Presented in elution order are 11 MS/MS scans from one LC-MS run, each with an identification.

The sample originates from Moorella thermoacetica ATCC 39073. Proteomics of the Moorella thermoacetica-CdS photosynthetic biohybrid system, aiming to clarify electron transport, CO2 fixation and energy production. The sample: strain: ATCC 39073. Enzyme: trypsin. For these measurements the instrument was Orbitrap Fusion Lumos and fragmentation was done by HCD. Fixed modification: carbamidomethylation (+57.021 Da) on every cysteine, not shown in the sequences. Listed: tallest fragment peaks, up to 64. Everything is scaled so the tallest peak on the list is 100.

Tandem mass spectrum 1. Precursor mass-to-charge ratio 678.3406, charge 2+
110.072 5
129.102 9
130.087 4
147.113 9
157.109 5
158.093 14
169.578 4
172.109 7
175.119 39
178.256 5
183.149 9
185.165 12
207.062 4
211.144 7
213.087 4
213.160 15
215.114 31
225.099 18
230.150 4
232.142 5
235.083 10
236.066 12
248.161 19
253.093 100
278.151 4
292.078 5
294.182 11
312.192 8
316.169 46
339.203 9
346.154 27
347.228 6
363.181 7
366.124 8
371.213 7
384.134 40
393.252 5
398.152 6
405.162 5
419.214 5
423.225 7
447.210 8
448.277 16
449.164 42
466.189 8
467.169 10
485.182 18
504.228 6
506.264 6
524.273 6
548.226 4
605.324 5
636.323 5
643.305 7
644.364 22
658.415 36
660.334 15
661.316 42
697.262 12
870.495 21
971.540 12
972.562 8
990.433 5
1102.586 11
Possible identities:
1. DHMTPDPITVTK with an M+1 precursor (confidence 0.99)
Ions assigned:
110.072 immonium H
129.102 y1-H2O
130.087 y1-NH3
147.113 y1
183.149 internal-PI-CO
211.144 internal-PI
213.087 internal-PD
225.099 a2
230.150 y2-H2O
235.083 b2-H2O
248.161 y2
253.093 b2
294.182 internal-PIT-H2O
312.192 internal-PIT
347.228 y3
366.124 b3-H2O
384.134 b3
423.225 internal-PDPI
448.277 y4
467.169 b4-H2O
485.182 b4
524.273 internal-PDPIT
658.415 y6
697.262 b6
870.495 y8
971.540 y9
990.433 b9-H2O
1102.586 y10

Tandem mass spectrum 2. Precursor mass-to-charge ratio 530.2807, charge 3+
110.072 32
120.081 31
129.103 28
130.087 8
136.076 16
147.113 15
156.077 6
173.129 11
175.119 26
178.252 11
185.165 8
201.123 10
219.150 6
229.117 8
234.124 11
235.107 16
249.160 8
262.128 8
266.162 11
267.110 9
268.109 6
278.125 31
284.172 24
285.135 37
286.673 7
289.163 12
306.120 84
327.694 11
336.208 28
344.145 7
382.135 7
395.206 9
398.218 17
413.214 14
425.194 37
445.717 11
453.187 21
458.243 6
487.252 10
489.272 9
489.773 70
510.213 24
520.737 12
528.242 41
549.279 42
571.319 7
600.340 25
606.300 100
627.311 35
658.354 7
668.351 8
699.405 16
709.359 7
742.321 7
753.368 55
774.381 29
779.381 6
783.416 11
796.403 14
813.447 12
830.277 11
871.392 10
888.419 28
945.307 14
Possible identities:
1. KKDDLVNFVDEHK with an M+2 precursor (confidence 0.99)
Ions assigned:
110.072 immonium H
120.081 immonium F
129.103 b2 2+
130.087 y1-NH3
147.113 y1
266.162 y2-H2O
284.172 y2
344.145 internal-DDL
382.135 internal-DEH
395.206 y3-H2O
398.218 b7-H2O 2+
413.214 y3
487.252 b4
528.242 y4
600.340 b5
627.311 y5
699.405 b6
774.381 y6
813.447 b7
871.392 y7-NH3
888.419 y7

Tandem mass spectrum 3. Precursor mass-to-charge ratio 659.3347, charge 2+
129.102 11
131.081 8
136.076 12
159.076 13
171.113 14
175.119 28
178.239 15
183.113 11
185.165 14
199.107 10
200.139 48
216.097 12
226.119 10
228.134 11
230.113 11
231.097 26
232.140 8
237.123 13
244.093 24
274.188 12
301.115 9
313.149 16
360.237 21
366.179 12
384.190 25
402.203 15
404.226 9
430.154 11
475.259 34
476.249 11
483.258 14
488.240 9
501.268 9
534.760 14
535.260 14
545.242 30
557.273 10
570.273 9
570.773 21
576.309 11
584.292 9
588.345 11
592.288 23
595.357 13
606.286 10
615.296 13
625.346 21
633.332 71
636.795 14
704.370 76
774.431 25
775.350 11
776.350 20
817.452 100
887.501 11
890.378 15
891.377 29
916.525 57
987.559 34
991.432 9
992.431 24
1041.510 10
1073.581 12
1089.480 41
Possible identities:
1. NEGEIWLDGRK with an M+1 precursor (confidence 0.90)
Protein match: Xylose import ATP-binding protein XylG (xylG, Q2RGX2)
Ions assigned:
129.102 y1-H2O
216.097 a2
244.093 b2
301.115 b3
360.237 y3
430.154 b4
475.259 y4
588.345 y5
774.431 y6
887.501 y7
1073.581 y9

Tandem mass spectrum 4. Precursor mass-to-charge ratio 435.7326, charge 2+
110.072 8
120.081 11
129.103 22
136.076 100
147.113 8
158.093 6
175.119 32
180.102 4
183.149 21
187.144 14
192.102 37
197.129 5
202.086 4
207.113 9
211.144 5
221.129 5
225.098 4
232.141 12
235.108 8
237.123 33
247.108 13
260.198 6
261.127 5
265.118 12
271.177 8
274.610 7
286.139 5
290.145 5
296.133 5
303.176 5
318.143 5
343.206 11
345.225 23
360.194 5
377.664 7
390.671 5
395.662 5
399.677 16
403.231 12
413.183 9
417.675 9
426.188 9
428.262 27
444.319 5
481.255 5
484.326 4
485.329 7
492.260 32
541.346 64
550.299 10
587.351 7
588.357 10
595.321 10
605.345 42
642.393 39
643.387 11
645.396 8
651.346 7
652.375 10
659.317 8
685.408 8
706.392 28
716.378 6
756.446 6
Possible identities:
1. YTLM[+15.9949]IGR with an M+1 precursor (confidence 0.99)
Ions assigned:
136.076 immonium Y
158.093 y1-NH3
175.119 y1
232.141 y2
237.123 a2
247.108 b2-H2O
265.118 b2
271.177 y5-CH4SO 2+
303.176 y5 2+
345.225 y3
360.194 b3-H2O
403.231 parent-CH4SO 2+
428.262 y4-CH4SO
492.260 y4
541.346 y5-CH4SO
605.345 y5
642.393 y6-CH4SO
706.392 y6

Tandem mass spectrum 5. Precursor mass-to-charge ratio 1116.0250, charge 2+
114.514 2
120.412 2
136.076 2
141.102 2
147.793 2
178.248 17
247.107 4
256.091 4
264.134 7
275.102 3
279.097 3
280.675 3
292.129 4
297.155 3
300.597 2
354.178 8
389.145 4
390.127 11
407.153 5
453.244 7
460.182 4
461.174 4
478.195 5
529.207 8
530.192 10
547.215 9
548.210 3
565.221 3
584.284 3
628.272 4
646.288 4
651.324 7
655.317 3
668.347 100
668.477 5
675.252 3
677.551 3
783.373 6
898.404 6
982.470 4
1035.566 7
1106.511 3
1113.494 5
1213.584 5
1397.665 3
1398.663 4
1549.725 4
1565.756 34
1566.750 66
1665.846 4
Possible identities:
1. QYDASVPAGQVMAQDPGPNQR with an M+2 precursor (confidence 0.98)
Ions assigned:
136.076 immonium Y
264.134 a2
275.102 b2-NH3
279.097 internal-YD
292.129 b2
354.178 internal-PAGQ
389.145 b3-H2O
390.127 b3-NH3
407.153 b3
453.244 internal-PAGQV
460.182 b4-H2O
461.174 b4-NH3
478.195 b4
547.215 b5-H2O
565.221 b5
584.284 internal-PAGQVM
646.288 b6-H2O
651.324 y6-NH3
668.347 y6
783.373 y7
982.470 y9
1106.511 parent-NH3 2+
1113.494 y10
1397.665 y13
1398.663 y13 13C
1565.756 y15
1566.750 y15 13C

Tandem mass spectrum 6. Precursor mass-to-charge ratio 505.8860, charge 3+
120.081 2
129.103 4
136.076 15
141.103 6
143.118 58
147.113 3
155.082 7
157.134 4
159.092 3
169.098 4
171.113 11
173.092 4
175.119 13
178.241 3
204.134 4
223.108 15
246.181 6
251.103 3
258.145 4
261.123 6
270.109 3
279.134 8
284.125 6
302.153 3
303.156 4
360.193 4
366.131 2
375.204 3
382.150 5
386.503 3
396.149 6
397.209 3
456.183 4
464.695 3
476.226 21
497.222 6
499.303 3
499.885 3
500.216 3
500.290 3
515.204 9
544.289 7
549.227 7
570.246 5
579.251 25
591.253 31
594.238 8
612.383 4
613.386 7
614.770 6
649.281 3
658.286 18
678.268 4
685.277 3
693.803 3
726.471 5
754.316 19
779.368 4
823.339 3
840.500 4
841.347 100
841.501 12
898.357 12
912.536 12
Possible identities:
1. EASAPVSEYPGWGK with a calcium ion in place of two protons (+37.947 Da); the site is not settled (confidence 0.90)
Protein match: Corrinoid/iron-sulfur protein small subunit (acsD, Q07341)
Ions assigned:
129.103 y1-H2O
136.076 immonium Y
147.113 y1
159.092 immonium W
173.092 a2
204.134 y2
270.109 b3-H2O
499.885 parent-H2O 3+
500.216 parent-NH3 3+
544.289 y5
570.246 y10-H2O 2+
579.251 y10 2+
614.770 y11 2+
649.281 y12-H2O 2+
658.286 y12 2+
693.803 y13 2+

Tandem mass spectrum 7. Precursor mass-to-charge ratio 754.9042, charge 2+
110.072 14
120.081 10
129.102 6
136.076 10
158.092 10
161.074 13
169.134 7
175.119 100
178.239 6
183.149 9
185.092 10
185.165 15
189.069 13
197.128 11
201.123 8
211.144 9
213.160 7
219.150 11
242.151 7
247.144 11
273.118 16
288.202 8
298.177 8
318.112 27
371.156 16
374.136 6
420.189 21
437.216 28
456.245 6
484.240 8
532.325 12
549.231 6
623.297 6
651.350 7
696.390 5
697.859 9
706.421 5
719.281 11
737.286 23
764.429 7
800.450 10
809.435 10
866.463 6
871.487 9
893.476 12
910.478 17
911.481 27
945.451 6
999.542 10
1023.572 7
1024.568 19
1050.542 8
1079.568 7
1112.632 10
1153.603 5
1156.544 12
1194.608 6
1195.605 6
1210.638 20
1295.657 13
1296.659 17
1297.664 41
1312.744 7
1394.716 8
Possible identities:
1. IPSGEITNYPFLR with an M+2 precursor (confidence 0.99)
Ions assigned:
120.081 immonium F
136.076 immonium Y
158.092 y1-NH3
175.119 y1
183.149 a2
211.144 b2
288.202 y2
298.177 b3
371.156 internal-PSGE
456.245 a5
484.240 b5
532.325 y4
809.435 y6
910.478 y7
911.481 y7 13C
1023.572 y8
1024.568 y8 13C
1296.659 y11
1297.664 y11 13C

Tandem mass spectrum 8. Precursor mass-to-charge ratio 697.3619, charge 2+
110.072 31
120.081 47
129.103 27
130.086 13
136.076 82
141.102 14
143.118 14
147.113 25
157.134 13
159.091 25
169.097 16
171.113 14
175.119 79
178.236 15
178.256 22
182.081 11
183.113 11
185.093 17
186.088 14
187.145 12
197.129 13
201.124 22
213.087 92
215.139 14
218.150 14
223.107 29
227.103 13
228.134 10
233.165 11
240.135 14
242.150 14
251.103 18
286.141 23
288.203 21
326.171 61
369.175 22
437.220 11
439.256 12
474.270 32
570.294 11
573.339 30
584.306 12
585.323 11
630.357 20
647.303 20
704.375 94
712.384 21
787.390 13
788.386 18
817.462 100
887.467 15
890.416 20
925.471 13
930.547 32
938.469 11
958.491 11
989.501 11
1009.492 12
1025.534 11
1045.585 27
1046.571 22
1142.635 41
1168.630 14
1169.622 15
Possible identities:
1. YSPDIIMVGEIR with an M+1 precursor (confidence 0.99)
Ions assigned:
136.076 immonium Y
175.119 y1
223.107 a2
251.103 b2
286.141 internal-VGE
288.203 y2
326.171 internal-PDI
439.256 internal-PDII
474.270 y4
570.294 internal-PDIIM
573.339 y5
704.375 y6
817.462 y7
930.547 y8
1045.585 y9
1142.635 y10

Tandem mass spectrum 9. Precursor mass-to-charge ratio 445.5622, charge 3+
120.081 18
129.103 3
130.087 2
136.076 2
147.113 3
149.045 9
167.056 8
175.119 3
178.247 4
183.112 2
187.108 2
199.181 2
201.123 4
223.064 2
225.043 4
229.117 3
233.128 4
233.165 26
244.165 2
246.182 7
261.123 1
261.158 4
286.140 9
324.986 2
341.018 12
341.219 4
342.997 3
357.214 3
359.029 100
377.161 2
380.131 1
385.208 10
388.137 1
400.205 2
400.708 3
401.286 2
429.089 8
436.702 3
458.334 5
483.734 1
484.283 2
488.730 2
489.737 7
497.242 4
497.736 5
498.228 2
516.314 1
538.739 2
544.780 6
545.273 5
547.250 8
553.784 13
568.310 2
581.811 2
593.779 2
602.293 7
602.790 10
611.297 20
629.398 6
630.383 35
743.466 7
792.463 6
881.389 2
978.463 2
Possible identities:
1. LDLLMEIQPPK with a calcium ion in place of two protons (+37.947 Da); the site is not settled (confidence 0.90)
Protein match: Zinc-finger protein (Moth_1192, Q2RJ83)
Ions assigned:
129.103 y1-H2O
130.087 y1-NH3
147.113 y1
201.123 a2
229.117 b2
244.165 y2
341.219 y3
488.730 y8-NH3 2+
497.242 y8 2+
544.780 y9-H2O 2+
545.273 y9-NH3 2+
553.784 y9 2+
602.293 y10-H2O 2+
602.790 y10-NH3 2+
611.297 y10 2+

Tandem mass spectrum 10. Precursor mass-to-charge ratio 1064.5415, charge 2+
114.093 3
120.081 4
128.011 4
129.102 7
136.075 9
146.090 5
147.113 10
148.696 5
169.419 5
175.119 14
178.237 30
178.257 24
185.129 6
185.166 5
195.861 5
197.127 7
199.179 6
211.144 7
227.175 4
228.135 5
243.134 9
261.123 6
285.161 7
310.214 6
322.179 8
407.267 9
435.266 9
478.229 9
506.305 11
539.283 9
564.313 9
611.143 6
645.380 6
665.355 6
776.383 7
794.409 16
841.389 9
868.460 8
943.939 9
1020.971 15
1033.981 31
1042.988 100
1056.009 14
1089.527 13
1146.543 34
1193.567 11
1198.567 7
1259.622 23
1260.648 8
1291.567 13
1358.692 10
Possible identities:
1. ALGDNLGQVLGPGNTLEAMEK with an M+1 precursor (confidence 0.90)
Ions assigned:
129.102 y1-H2O
147.113 y1
185.129 b2
478.229 y4
868.460 b9
1089.527 y10
1146.543 y11
1259.622 y12
1358.692 y13

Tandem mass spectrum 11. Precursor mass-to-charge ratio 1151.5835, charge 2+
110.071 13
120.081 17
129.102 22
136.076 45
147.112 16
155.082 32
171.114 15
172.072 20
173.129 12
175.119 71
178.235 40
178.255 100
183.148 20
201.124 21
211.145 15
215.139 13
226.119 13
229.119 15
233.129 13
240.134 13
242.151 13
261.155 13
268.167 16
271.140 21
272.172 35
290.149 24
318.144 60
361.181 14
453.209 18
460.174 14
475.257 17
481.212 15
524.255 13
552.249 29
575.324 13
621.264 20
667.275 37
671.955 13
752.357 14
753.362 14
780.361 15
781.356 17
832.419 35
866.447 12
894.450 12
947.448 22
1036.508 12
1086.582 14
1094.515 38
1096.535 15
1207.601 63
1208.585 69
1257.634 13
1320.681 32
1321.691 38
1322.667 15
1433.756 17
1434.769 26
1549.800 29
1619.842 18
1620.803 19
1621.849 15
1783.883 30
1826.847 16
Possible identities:
1. VTPGYYADLILFDQETIADR with an M+2 precursor (confidence 0.99)
Ions assigned:
120.081 immonium F
136.076 immonium Y
173.129 a2
175.119 y1
201.124 b2
290.149 y2
318.144 internal-PGY
361.181 y3
481.212 internal-PGYY
552.249 internal-PGYYA
575.324 y5
667.275 internal-PGYYAD
752.357 b7
753.362 b7 13C
832.419 y7
947.448 y8
1094.515 y9
1207.601 y10
1320.681 y11
1321.691 y11 13C
1433.756 y12
1434.769 y12 13C
1619.842 y14